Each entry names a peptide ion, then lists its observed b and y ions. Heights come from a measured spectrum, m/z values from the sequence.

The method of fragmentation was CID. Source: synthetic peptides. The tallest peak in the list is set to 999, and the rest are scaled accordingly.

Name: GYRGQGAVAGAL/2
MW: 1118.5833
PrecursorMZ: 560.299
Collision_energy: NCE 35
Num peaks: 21
203.139 50 y2
260.160 60 y3
331.198 110 y4
377.193 30 b3
395.204 20 b8++
430.266 120 y5
434.215 30 b4
450.257 60 y10++
459.233 190 b10++
494.752 999 b11++
501.303 40 y6
531.788 360 y11++
619.295 20 b6
686.383 20 y8
690.332 180 b7
743.405 40 y9
789.400 380 b8
860.437 270 b9
899.506 10 y10
917.459 110 b10
988.496 40 b11

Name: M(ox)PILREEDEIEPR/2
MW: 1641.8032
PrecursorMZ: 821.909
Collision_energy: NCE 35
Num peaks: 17
272.172 360 y2
401.214 20 y3
514.298 150 y4
565.263 10 b9++
627.365 10 b5
643.341 999 y5
699.865 60 y11++
748.391 30 y12++
756.407 40 b6
758.368 140 y6
885.450 60 b7
887.411 20 y7
1000.477 609 b8
1016.453 40 y8
1129.519 100 b9
1242.604 20 b10
1371.646 370 b11

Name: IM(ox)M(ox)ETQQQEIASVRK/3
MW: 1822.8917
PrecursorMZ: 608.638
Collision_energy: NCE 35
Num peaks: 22
261.127 70 b2
337.221 20 y6++
402.282 20 y3
408.162 20 b3
465.772 10 y8++
489.314 80 y4
529.801 30 y9++
537.205 40 b4
560.352 140 y5
593.831 30 y10++
638.252 20 b5
644.354 120 y11++
673.436 90 y6
708.876 160 y12++
766.311 40 b6
782.393 999 y13++
802.478 50 y7
839.400 20 b14++
855.911 140 y14++
894.370 20 b7
930.537 30 y8
1151.471 20 b9

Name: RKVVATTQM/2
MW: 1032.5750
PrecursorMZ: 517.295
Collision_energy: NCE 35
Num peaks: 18
150.058 10 y1
278.117 160 y2
285.203 30 b2
328.216 20 b6++
378.740 40 b7++
379.165 180 y3
384.272 200 b3
439.244 40 y8++
442.769 999 b8++
480.212 120 y4
483.340 320 b4
551.249 70 y5
554.377 320 b5
650.318 60 y6
655.425 330 b6
749.386 30 y7
756.473 480 b7
884.531 120 b8

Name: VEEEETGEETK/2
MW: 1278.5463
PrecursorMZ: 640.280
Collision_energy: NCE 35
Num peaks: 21
229.118 220 b2
248.160 70 y2
358.161 110 b3
377.203 80 y3
461.704 10 y8++
487.203 80 b4
506.246 90 y4
526.225 100 y9++
563.267 350 y5
590.746 190 y10++
616.246 180 b5
664.315 280 y6
717.294 80 b6
774.315 30 b7
793.357 320 y7
903.358 80 b8
922.400 380 y8
1032.400 90 b9
1051.443 999 y9
1133.448 60 b10
1180.485 60 y10

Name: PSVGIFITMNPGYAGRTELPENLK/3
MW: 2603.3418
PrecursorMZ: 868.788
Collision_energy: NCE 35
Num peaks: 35
341.182 30 b4
374.240 10 y3
454.266 80 b5
472.258 10 y8++
503.282 20 y4
578.820 10 y10++
600.335 50 y5
601.334 70 b6
614.338 10 y11++
695.870 30 y12++
713.419 40 y6
714.419 60 b7
772.907 160 y14++
815.466 80 b8
829.928 200 y15++
831.427 60 b16++
842.462 60 y7
881.951 10 b17++
895.449 230 y16++
943.509 10 y8
945.973 609 y17++
946.507 200 b9
1003.014 509 b19++
1051.541 20 b20++
1060.550 30 b10
1076.049 999 y19++
1116.062 20 b21++
1132.591 120 y20++
1156.632 20 y10
1157.602 20 b11
1161.102 320 y21++
1173.083 40 b22++
1210.636 110 y22++
1229.625 30 b23++
1254.152 20 y23++

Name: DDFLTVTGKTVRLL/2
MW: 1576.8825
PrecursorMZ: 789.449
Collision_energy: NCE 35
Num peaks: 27
378.130 200 b3
401.287 90 y3
444.287 50 y8++
491.214 70 b4
493.821 30 y9++
500.355 100 y4
544.345 210 y10++
589.309 20 b11++
592.261 150 b5
600.887 140 y11++
601.403 410 y5
667.359 440 b12++
674.422 500 y12++
691.330 50 b6
723.901 340 b13++
729.498 150 y6
731.935 370 y13++
792.377 10 b7
849.399 10 b8
887.567 999 y8
977.494 50 b9
986.636 440 y9
1078.542 60 b10
1087.683 539 y10
1177.610 30 b11
1200.767 60 y11
1333.711 20 b12

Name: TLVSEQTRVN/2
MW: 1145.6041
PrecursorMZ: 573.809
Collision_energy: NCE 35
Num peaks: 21
215.139 599 b2
232.129 309 y2
314.207 400 b3
388.230 236 y3
401.239 164 b4
417.209 36 y7++
458.248 781 b8++
466.743 872 y8++
489.278 436 y4
507.783 745 b9++
523.285 127 y9++
530.282 636 b5
617.337 345 y5
658.341 164 b6
746.379 145 y6
759.388 164 b7
833.411 999 y7
915.489 799 b8
932.480 490 y8
1014.558 690 b9
1045.564 18 y9

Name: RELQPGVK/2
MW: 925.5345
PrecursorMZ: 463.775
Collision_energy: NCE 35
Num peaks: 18
147.113 140 y1
246.181 70 y2
264.661 40 y5++
286.151 30 b2
303.203 40 y3
312.677 70 b5++
341.188 170 b6++
385.724 30 y7++
390.722 30 b7++
399.235 80 b3
400.255 679 y4
527.294 999 b4
528.314 250 y5
624.346 20 b5
641.398 50 y6
681.368 519 b6
770.441 50 y7
780.436 759 b7

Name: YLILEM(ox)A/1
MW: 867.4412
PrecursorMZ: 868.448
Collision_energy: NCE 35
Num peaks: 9
277.155 60 b2
366.133 160 y3
390.239 150 b3
479.217 410 y4
503.323 150 b4
592.301 410 y5
632.365 659 b5
705.385 20 y6
779.401 999 b6